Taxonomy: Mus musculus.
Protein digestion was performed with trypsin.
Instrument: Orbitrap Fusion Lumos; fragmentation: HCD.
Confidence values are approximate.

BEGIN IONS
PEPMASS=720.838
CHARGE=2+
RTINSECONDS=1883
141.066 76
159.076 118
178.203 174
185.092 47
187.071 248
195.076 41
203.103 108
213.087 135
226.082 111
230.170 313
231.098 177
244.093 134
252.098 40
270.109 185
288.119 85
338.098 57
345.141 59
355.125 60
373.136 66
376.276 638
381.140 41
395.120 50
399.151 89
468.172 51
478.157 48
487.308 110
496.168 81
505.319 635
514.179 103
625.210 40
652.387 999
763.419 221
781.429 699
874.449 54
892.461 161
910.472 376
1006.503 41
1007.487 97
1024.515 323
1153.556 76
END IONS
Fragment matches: 159.076 a2; 187.071 b2; 203.103 internal ET-CO; 213.087 internal ET-H2O; 226.082 internal EN-H2O; 230.170 whole tag; 231.098 internal ET; 244.093 internal EN; 270.109 b3-H2O; 288.119 b3; 345.141 internal TEN; 355.125 internal ENE-H2O; 373.136 internal ENE; 376.276 y1; 399.151 b4-H2O; 487.308 y2-H2O; 505.319 y2; 514.179 b5-NH3; 652.387 y3; 763.419 y4-H2O; 781.429 y4; 892.461 y5-H2O; 910.472 y5; 1006.503 y6-H2O; 1007.487 y6-NH3; 1024.515 y6; 1153.556 y7
First choice: GETENEEFEK[+229.1629] (99%)
Modified residues: a TMT 6/10/11-plex tag on K10
Elemental formula: C58[13C]4H94N13[15N]O25
Calculated mass: 1439.6619 Da
Matched intensity: 89%
Cleavages seen: 8 of 9
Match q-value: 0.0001
From protein: Caldesmon 1 (Cald1, E9QA15)
Protein positions: 520-529
Taxon: Mus musculus
Precursor neutral mass: 1439.661 Da
Residues whose order the peaks leave open: G1-E2